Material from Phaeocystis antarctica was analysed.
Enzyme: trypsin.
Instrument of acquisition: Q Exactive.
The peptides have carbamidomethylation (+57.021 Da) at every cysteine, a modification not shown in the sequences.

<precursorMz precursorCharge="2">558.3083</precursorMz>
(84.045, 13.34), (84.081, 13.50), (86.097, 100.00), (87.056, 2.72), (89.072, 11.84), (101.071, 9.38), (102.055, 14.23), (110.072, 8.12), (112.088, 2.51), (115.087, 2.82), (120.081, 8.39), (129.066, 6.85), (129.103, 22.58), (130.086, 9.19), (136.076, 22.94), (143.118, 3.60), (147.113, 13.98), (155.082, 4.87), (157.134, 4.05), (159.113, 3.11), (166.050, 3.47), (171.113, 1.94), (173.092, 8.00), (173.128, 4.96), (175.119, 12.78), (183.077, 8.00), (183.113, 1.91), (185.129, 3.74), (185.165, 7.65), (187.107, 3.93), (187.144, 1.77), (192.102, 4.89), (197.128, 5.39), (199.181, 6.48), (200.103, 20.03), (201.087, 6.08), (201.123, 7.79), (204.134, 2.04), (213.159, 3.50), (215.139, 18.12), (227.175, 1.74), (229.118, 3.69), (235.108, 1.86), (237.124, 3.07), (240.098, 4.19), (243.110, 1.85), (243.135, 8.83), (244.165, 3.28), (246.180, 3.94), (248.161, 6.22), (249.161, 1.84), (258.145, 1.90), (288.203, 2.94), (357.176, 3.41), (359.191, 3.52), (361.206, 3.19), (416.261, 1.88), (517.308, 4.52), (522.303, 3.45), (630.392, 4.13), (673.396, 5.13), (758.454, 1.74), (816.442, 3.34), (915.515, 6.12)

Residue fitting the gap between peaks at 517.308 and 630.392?
A difference of 113.084 is observed; it matches leucine or isoleucine (L/I), residue mass 113.084.

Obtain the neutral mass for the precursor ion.
Mass (neutral) 1114.602 Da, computed as (m/z − 1.00728) × 2.

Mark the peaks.
175.119 -> y1+; 288.203 -> y2+; 416.261 -> y3+; 517.308 -> y4+; 630.392 -> y5+; 758.454 -> y6+; 229.118 -> b2+; 201.123 -> a2+; 84.045 -> immonium E-H2O; 86.097 -> immonium L/I; 101.071 -> immonium Q; 102.055 -> immonium E; 112.088 -> immonium R-NH3

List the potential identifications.
LDEQITQLR
ID confidence: 99%

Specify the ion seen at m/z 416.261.
At m/z 416.261: y3+, corresponding to the last 3 residues (QLR), charge 1+.

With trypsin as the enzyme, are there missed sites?
It has none.

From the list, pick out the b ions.
b2.

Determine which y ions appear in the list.
y1, y2, y3, y4, y5 and y6.